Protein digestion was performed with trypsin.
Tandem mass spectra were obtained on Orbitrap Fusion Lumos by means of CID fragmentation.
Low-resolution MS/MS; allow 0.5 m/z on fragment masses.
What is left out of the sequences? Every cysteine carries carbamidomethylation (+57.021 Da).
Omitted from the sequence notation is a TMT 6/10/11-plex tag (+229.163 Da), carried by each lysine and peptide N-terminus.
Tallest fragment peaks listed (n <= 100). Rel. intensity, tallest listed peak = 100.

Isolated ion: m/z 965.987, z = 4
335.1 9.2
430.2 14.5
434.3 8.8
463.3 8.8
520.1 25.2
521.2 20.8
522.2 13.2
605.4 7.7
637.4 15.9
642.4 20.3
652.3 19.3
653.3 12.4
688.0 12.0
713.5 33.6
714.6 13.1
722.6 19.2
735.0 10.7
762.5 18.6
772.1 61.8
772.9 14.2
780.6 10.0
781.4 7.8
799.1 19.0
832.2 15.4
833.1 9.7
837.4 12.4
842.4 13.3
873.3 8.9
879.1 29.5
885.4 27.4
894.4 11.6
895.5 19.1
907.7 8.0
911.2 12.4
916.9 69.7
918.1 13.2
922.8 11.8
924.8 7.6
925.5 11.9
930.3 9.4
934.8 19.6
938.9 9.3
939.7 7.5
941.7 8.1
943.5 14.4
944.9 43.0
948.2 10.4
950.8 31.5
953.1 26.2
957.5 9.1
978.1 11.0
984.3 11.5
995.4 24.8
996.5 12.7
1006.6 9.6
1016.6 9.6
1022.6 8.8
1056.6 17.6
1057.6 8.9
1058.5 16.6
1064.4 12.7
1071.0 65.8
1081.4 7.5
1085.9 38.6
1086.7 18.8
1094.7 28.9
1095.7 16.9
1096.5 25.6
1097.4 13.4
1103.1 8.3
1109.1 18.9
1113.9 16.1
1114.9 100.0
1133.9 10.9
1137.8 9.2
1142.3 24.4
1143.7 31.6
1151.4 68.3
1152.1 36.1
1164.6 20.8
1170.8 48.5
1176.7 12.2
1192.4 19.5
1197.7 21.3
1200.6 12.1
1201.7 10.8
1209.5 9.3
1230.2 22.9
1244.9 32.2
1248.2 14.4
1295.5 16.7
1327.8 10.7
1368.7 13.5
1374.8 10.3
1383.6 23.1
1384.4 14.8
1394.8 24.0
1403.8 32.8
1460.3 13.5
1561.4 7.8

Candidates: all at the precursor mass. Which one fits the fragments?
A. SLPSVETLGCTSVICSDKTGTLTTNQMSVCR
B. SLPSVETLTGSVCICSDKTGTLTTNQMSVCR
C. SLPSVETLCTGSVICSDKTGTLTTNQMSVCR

A = SLPSVETLGCTSVICSDKTGTLTTNQMSVCR.

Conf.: confident
Peak annotations: 335.1: y2 | 434.3: y3 | 652.3: y5 | 780.6: y6 | 894.4: y7 | 995.4: y8 | 1096.5: y9 | 1209.5: y10 | 605.4: y10²⁺ | 1094.7: y17²⁺ | 1151.4: y18²⁺ | 1200.6: y19²⁺ | 916.9: y22³⁺ | 430.2: b2 | 713.5: b5 | 842.4: b6 | 943.5: b7 | 1056.6: b8 | 1383.6: b22²⁺ | 925.5: b7-H2O | 1374.8: b11 or y22²⁺ | 714.6: b5 13C | 996.5: y8 13C | 1057.6: b8 13C | 1097.4: y9 13C